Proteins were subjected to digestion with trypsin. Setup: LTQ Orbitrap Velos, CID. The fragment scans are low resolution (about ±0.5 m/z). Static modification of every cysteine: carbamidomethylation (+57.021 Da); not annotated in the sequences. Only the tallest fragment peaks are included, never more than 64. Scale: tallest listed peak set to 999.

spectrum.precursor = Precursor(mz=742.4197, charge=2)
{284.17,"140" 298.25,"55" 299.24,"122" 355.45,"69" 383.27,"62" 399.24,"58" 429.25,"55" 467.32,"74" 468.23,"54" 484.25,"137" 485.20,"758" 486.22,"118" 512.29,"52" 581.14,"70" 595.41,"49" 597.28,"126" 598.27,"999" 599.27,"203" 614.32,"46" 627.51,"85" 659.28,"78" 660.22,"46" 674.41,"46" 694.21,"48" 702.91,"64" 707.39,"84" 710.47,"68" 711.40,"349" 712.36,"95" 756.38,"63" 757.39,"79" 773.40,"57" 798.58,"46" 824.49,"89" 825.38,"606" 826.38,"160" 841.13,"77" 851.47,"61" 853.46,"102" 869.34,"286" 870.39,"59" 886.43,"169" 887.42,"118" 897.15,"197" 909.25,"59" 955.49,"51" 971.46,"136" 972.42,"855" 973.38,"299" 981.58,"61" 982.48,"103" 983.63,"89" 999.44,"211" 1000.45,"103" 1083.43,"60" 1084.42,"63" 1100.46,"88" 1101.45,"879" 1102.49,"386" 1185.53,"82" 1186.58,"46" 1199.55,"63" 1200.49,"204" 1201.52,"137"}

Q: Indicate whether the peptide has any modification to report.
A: Yes. Modification(s): a heavy SILAC label on R12.

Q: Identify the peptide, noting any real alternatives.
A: LGLVEFNILWNR[Label:13C(6)15N(4)] - near certain

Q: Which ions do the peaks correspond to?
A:
mz,ion
284.17,b3
299.24,y2
383.27,b4
484.25,a5
485.20,y3
486.22,y3 M+1
512.29,b5
598.27,y4
599.27,y4 M+1
659.28,b6
711.40,y5
712.36,y5 M+1
756.38,b7-17
773.40,b7
825.38,y6
826.38,y6 M+1
869.34,b8-17
870.39,b8-17 M+1
886.43,b8
887.42,b8 M+1
955.49,y7-17
972.42,y7
973.38,y7 M+1
981.58,b9-18
982.48,b9-17
999.44,b9
1000.45,b9 M+1
1083.43,y8-18
1084.42,y8-17
1101.45,y8
1102.49,y8 M+1
1185.53,b10
1186.58,b10 M+1
1200.49,y9
1201.52,y9 M+1